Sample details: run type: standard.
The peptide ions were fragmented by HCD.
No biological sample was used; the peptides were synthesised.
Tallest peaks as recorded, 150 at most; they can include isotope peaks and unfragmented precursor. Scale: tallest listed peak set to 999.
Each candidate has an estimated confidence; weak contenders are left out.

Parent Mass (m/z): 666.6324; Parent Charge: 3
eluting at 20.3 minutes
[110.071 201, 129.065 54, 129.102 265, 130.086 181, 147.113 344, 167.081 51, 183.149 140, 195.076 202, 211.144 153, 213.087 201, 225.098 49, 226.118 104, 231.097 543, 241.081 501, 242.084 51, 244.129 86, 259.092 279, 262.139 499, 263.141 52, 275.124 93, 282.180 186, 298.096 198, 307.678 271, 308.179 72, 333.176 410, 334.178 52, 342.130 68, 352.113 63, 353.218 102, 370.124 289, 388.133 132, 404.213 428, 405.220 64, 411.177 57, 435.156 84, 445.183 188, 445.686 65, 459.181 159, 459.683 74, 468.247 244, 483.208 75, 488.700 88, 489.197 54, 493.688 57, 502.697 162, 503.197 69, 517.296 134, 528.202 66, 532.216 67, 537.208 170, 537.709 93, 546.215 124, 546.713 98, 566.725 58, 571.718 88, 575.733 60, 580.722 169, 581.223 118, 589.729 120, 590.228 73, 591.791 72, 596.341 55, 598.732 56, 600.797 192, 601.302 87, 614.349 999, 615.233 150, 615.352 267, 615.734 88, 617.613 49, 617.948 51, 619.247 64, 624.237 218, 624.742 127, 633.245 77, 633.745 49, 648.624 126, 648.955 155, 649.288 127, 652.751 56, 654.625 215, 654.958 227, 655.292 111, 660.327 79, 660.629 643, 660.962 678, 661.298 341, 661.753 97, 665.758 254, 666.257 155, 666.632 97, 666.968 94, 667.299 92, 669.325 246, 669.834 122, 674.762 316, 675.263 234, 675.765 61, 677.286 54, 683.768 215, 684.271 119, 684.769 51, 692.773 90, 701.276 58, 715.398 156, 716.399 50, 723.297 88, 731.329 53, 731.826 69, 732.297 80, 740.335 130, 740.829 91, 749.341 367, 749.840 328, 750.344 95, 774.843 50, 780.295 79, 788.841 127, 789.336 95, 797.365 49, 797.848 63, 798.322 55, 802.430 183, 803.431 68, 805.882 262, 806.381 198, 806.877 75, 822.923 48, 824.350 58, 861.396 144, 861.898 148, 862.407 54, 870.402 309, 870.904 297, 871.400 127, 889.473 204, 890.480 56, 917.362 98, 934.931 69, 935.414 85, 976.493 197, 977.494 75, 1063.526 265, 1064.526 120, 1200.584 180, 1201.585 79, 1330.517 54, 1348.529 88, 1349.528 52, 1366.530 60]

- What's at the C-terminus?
  The residue is lysine (K).

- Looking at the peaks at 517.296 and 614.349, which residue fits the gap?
  The distance between the peaks is 97.053, which fits the residue mass of proline (P), 97.053.

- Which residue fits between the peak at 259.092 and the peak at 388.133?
  It works out to 129.041, which fits glutamate (E) (residue mass 129.043).

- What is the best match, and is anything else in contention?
  EEELC[Carbamidomethyl]HHSSSSTPLAADK
Probability correct: 99%

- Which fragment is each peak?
  y(1)+ = 147.11, y(2)+ = 262.14, y(3)+ = 333.18, y(4)+ = 404.21, y(5)+ = 517.30, y(6)+ = 614.35, y(6)++ = 307.68, y(7)+ = 715.40, y(8)+ = 802.43, y(10)+ = 976.49, y(11)+ = 1063.53, y(12)+ = 1200.58, y(12)++ = 600.80, y(13)++ = 669.33, y(14)++ = 749.34, y(15)++ = 805.88, y(16)++ = 870.40, y(17)++ = 934.93, b(2)+ = 259.09, b(3)+ = 388.13, b(10)++ = 598.73, b(12)++ = 692.77, b(14)++ = 797.85, y(1)-H2O+ = 129.10, y(1)-NH3+ = 130.09, y(2)-H2O+ = 244.13, y(6)-H2O+ = 596.34, y(12)-H2O++ = 591.79, y(14)-H2O++ = 740.34, y(15)-NH3++ = 797.37, y(16)-H2O++ = 861.40, b(2)-H2O+ = 241.08, b(3)-H2O+ = 370.12, b(4)-H2O+ = 483.21, b(6)-H2O+ = 780.30, b(7)-H2O+ = 917.36, b(7)-H2O++ = 459.18, b(8)-H2O++ = 502.70, b(9)-H2O++ = 546.22, b(10)-H2O++ = 589.73, b(11)-H2O++ = 633.25, b(12)-H2O+ = 1366.53, b(12)-H2O++ = 683.77, b(13)-H2O++ = 732.30, b(14)-H2O++ = 788.84, b(15)-H2O++ = 824.35, a(2)+ = 231.10, p-H2O+++ = 660.63, p+++ = 666.63, int PL-CO = 183.15, int PL = 211.14, int HS = 225.10, int HH = 275.12, int PLA = 282.18, int C[Carbamidomethyl]H = 298.10, int PLAA = 353.22, int LC[Carbamidomethyl]H = 411.18, int C[Carbamidomethyl]HH = 435.16, int PLAAD = 468.25, immonium H = 110.07, b(2)-H2O+ iso1 = 242.08, y(2)+ iso1 = 263.14, y(6)++ iso1 = 308.18, y(3)+ iso1 = 334.18, y(4)+ iso1 = 405.22, b(7)-H2O++ iso1 = 459.68, b(8)-H2O++ iso1 = 503.20, b(9)-H2O++ iso1 = 546.71, b(10)-H2O++ iso1 = 590.23, y(12)++ iso1 = 601.30, y(6)+ iso1 = 615.35, b(11)-H2O++ iso1 = 633.75, p-H2O+++ iso1 = 660.96, p-H2O+++ iso2 = 661.30, p+++ iso1 = 666.97, p+++ iso2 = 667.30, b(12)-H2O++ iso1 = 684.27, b(12)-H2O++ iso2 = 684.77, y(7)+ iso1 = 716.40, y(14)-H2O++ iso1 = 740.83, y(14)++ iso1 = 749.84, y(14)++ iso2 = 750.34, b(14)-H2O++ iso1 = 789.34, y(8)+ iso1 = 803.43, y(15)++ iso1 = 806.38, y(15)++ iso2 = 806.88, y(16)-H2O++ iso1 = 861.90, y(16)-H2O++ iso2 = 862.41, y(16)++ iso1 = 870.90, y(16)++ iso2 = 871.40, y(10)+ iso1 = 977.49, y(11)+ iso1 = 1064.53, y(12)+ iso1 = 1201.59